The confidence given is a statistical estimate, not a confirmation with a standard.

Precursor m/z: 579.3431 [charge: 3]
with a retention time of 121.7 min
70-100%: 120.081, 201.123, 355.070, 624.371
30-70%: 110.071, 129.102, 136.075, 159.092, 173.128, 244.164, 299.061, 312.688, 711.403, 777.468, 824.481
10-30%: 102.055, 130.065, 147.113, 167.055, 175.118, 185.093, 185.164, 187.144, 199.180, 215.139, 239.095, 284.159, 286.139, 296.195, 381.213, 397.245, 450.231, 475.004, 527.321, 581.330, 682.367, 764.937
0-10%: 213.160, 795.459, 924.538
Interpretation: ISLTIVDAVISPPSVPK (prob. 90%)
Modifications: none
Error: -3.3 ppm
Explained intensity: 52%
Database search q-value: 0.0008
Protein's organism: Mus musculus
Order not fixed by the main ion series: I1-S2, L3-V9, P13-V15
Peak labels: y1 +K = 147.11, y2 +P = 244.16, y5 +PSV = 527.32, y6 +P = 624.37, y6^2 = 312.69, y7 +S = 711.40, y8 +I = 824.48, b2 +IS = 201.12, y1-H2O = 129.10, b3-H2O = 296.20, b4-H2O = 397.25, b8-H2O = 795.46, a2 = 173.13, internal-SP = 185.09, internal-IV-CO = 185.16, internal-LT-CO = 187.14, internal-IV = 213.16, internal-LT = 215.14, internal-PSV = 284.16, internal-VDA = 286.14, internal-PPSV = 381.21

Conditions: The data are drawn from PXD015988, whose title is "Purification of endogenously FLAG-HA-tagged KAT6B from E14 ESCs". Organism(s): Mus musculus. The sample: strain: E14 embryonic stem cells; material: nuclear extract; genotype: endogenous N-terminal FLAG-HA-tagged Kat6b; treatment: FLAG affinity purification, bait KAT6B; extract: anti-FLAG pull-down eluate, in-gel trypsin digest. Protease for the digest: trypsin. Acquisition: HCD on Orbitrap Fusion Lumos.